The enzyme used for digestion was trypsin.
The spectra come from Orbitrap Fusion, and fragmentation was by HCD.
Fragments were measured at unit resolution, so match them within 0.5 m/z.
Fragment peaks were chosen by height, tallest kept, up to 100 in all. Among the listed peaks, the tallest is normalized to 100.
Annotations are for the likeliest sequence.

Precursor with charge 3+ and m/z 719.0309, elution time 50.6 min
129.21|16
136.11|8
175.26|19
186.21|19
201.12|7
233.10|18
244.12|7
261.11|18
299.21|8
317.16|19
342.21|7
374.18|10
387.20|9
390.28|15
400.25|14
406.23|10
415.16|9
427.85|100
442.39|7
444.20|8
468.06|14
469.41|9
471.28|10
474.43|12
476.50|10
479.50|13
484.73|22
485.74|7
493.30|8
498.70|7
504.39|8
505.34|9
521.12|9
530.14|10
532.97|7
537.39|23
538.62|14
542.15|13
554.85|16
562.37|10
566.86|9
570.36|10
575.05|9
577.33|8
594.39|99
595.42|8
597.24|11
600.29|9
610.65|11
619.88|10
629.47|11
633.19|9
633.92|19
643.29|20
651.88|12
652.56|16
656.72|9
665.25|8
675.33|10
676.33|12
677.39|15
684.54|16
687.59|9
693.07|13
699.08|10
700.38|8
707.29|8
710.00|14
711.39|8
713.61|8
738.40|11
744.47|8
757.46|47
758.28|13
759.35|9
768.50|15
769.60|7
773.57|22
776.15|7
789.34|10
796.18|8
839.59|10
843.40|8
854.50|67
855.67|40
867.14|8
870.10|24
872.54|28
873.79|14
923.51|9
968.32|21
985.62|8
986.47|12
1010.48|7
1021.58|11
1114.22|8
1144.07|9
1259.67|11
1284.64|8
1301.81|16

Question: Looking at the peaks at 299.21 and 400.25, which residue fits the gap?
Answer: With a residue mass of 101.05, threonine (T) matches the gap of 101.04.

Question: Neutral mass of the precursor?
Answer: It is 2154.071 Da, since (m/z − 1.00728) × 3 gives that value.

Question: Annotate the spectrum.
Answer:
- 175.26: y1 +R
- 390.28: y3 +NT
- 537.39: y4 +F
- 594.39: y5 +G
- 757.46: y6 +Y
- 854.50: y7 +P
- 427.85: y7++
- 186.21: b2 +GK
- 299.21: b3 +I
- 400.25: b4 +T
- 629.47: b6 +TQ
- 773.57: b8 +SG
- 872.54: b9 +V
- 493.30: b10++ +L
- 1301.81: b13 +SDN
- 985.62: b10 or y18++
- 136.11: imm Y
- 595.42: y5 isotope
- 758.28: y6 isotope
- 855.67: y7 isotope

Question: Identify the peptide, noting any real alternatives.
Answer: GKITTQSGVLSDNPYGFNTR - firm, 99%

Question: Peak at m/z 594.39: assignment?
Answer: The ion y5 gives the peak at m/z 594.39; it corresponds to the last 5 residues (GFNTR), charge 1+.

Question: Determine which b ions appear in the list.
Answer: b2, b3, b4, b6, b8, b9, b10 and b13.